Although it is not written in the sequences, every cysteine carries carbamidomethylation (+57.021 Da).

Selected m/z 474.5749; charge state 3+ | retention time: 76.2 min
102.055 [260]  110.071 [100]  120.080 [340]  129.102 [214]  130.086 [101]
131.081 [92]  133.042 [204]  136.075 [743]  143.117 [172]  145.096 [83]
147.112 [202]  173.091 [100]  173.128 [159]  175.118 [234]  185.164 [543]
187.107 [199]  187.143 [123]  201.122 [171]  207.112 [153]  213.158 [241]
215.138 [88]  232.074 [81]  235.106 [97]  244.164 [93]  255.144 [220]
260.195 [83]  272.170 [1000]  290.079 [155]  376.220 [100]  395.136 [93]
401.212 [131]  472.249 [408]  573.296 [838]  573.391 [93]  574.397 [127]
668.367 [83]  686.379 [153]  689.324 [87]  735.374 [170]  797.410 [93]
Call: VLYACELTAEPR, 0.99
Modified residues: only the fixed ones
Molecular formula: C62H100N16O20S
Precursor neutral mass: 1420.703 Da
Fragment assignments:
m/z 175.118: y1
m/z 272.170: y2
m/z 401.212: y3
m/z 472.249: y4
m/z 573.296: y5
m/z 686.379: y6
m/z 213.158: b2
m/z 376.220: b3
m/z 255.144: y2-NH3
m/z 668.367: y6-H2O
m/z 797.410: y7-H2O
m/z 185.164: a2
m/z 145.096: internal TA-CO
m/z 173.091: internal TA
m/z 187.143: internal LT-CO
m/z 207.112: internal YA-CO
m/z 215.138: internal LT
m/z 232.074: internal AC
m/z 235.106: internal YA
m/z 290.079: internal CE
m/z 395.136: internal YAC
m/z 102.055: Imm-E
m/z 133.042: Imm-C(cam)
m/z 136.075: Imm-Y

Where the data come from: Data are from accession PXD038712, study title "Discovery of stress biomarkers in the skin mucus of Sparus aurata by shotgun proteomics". The sample was obtained from Sparus aurata. Cleaved with trypsin. Data were collected on Q Exactive.